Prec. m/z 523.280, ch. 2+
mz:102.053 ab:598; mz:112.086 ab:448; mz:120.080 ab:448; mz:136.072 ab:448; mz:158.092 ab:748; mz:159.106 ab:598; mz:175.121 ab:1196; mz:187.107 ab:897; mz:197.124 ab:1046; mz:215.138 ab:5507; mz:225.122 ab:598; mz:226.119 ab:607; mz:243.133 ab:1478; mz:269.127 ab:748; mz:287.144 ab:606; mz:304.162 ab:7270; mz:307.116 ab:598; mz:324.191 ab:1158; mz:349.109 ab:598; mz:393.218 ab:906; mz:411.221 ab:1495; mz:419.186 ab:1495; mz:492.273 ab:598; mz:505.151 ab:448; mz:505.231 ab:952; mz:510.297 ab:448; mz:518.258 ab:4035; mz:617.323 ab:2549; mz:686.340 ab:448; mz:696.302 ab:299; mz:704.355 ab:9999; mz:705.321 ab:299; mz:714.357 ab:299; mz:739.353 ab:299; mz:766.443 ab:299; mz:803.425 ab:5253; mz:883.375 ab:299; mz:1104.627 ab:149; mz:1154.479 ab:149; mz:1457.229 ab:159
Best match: ELVSVVDER
Confidence in the match: 99%
Other candidates: none close
Elemental formula: C44H76N12O17 | Bond coverage: 7 of 8 | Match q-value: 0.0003 | Residues the ladder does not order: E1-L2
Assignments:
mz:102.053 ab:598 "a1+"; mz:112.086 ab:448 "imm(R-NH3)"; mz:120.080 ab:448 "none"; mz:136.072 ab:448 "none"; mz:158.092 ab:748 "y1-NH3+"; mz:159.106 ab:598 "none"; mz:175.121 ab:1196 "y1+"; mz:187.107 ab:897 "int. VS"; mz:197.124 ab:1046 "none"; mz:215.138 ab:5507 "a2+"; mz:225.122 ab:598 "b2-H2O+"; mz:226.119 ab:607 "none"; mz:243.133 ab:1478 "b2+"; mz:269.127 ab:748 "none"; mz:287.144 ab:606 "none"; mz:304.162 ab:7270 "y2+"; mz:307.116 ab:598 "none"; mz:324.191 ab:1158 "b3-H2O+"; mz:349.109 ab:598 "none"; mz:393.218 ab:906 "y7-H2O++"; mz:411.221 ab:1495 "b4-H2O+"; mz:419.186 ab:1495 "y3+"; mz:492.273 ab:598 "none"; mz:505.151 ab:448 "none"; mz:505.231 ab:952 "none"; mz:510.297 ab:448 "b5-H2O+"; mz:518.258 ab:4035 "y4+"; mz:617.323 ab:2549 "y5+"; mz:686.340 ab:448 "y6-H2O+"; mz:696.302 ab:299 "none"; mz:704.355 ab:9999 "y6+"; mz:705.321 ab:299 "none"; mz:714.357 ab:299 "none"; mz:739.353 ab:299 "none"; mz:766.443 ab:299 "none"; mz:803.425 ab:5253 "y7+"; mz:883.375 ab:299 "none"; mz:1104.627 ab:149 "none"; mz:1154.479 ab:149 "none"; mz:1457.229 ab:159 "none"

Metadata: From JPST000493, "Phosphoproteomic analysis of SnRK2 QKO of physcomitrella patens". Experimental condition: organism: Physcomitrella patens. Digestion was done with trypsin. What were the spectra measured on? TripleTOF 5600.